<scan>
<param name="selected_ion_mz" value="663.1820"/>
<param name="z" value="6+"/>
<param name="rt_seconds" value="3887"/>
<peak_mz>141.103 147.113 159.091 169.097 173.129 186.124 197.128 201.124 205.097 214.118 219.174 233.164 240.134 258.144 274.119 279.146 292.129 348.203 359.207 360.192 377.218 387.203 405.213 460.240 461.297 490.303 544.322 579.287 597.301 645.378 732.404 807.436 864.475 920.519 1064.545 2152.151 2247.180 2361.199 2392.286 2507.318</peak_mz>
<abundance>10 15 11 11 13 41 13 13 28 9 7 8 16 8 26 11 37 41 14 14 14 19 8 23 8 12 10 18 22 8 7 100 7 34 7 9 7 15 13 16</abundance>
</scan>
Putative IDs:
1. NVNVQNFHISWKDGLAFNALIHRHRPELIEYDK - 60%
Labelled peaks: a2 (186.12), y21 (2507.32), y1 (147.11), y20 (2392.29), imm(W) (159.09), b2 (214.12)
Likely also present: FGSLLPIHPVTSG, 2+, precursor 662.87. Ions: b2 (205.10), b3 (292.13), b4 (405.21), y5 (460.24), y6 (597.30), y8 (807.44), y9 (920.52)

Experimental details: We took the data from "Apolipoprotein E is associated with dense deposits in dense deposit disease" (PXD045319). The sample under study is from Homo sapiens. Recorded for this sample: material: laser-microdissected glomeruli (FFPE kidney biopsy); clinical group: C3 glomerulonephritis. The protease used was trypsin.